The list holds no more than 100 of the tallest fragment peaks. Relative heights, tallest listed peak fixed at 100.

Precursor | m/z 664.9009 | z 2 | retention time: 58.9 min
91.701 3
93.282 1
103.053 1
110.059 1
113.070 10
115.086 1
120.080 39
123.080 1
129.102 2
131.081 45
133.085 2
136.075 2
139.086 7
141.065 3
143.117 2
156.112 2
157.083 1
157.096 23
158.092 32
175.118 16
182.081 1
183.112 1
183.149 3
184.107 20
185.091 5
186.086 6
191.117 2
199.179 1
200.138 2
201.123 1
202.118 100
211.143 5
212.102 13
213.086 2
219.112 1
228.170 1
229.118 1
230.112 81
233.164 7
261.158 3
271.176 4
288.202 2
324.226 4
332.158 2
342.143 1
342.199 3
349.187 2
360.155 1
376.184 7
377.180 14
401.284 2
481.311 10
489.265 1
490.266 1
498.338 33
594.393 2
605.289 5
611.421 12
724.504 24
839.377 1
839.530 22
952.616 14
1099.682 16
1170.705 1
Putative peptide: [Carbamidomethyl]-TAFLDLLPLIR - 0.75 / another sequence or form - 0.25
Labelled peaks: 202.118 is a2 | 230.112 is b2 | 131.081 is a1 | 120.080 is imm F | 498.338 is y4 | 158.092 is y1-NH3 | 724.504 is y6 | 839.530 is y7 | 1099.682 is y9 | 175.118 is y1 | 952.616 is y8 | 377.180 is b3 | 212.102 is b2-H2O | 611.421 is y5 | 481.311 is y4-NH3 | 233.164 is int FL-CO | 376.184 is int FLD | 211.143 is int LP | 605.289 is b5 | 324.226 is int LLP | 271.176 is y2-NH3 | 261.158 is int FL | 183.149 is int LP-CO | 342.199 is int LDL | 288.202 is y2 | 191.117 is int AF-CO | 594.393 is y5-NH3 | 401.284 is y3 | 349.187 is a3 | 201.123 is int LD-CO | 490.266 is b4 | 489.265 is int FLDL | 219.112 is int AF | 229.118 is int LD

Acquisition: Conditions of this sample: genotype: wild type. The sample was digested using trypsin. Precursors were fragmented using HCD.